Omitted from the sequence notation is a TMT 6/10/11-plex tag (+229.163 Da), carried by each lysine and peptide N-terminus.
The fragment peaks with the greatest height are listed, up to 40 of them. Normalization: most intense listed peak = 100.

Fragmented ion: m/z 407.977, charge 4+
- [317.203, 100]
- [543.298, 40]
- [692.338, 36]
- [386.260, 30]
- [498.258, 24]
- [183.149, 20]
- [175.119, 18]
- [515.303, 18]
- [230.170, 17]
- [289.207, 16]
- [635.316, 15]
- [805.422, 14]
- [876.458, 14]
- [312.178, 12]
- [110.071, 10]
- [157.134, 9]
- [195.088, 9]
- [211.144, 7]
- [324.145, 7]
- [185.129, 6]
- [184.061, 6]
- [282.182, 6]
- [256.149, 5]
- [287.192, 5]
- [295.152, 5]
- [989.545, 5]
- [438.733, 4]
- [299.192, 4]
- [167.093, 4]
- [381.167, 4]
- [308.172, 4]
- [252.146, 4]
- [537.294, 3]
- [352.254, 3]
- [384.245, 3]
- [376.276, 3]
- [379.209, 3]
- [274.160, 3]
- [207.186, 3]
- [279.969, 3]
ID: SPEPLALGHWHR
Assignment confidence: 0.99
Backbone bonds with an ion: 10 of 11
Neutral mass: 1627.879 Da
Order not shown by the fragments: P2-E3
Labelled peaks: 175.12 = y1 +R | 312.18 = y2 +H | 498.26 = y3 +W | 635.32 = y4 +H | 692.34 = y5 +G | 805.42 = y6 +L | 876.46 = y7 +A | 438.73 = y7²⁺ | 989.55 = y8 +L | 317.20 = b1 +S | 543.30 = b3 +PE | 295.15 = y2-NH3 | 289.21 = a1 | 386.26 = a2 | 515.30 = a3 | 157.13 = LA-CO internal | 167.09 = GH-CO internal | 183.15 = PL-CO internal | 185.13 = LA internal | 195.09 = GH internal | 211.14 = PL internal | 282.18 = PLA internal | 308.17 = LGH internal | 324.15 = HW internal | 379.21 = ALGH internal | 381.17 = GHW internal | 110.07 = imm(H) | 230.17 = intact tag

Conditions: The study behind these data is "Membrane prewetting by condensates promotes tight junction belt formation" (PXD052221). Origin (species): Canis lupus familiaris. Recorded for this sample: strain: MDCK-II. Proteins were subjected to digestion with trypsin. Spectra were acquired on Orbitrap Fusion Lumos.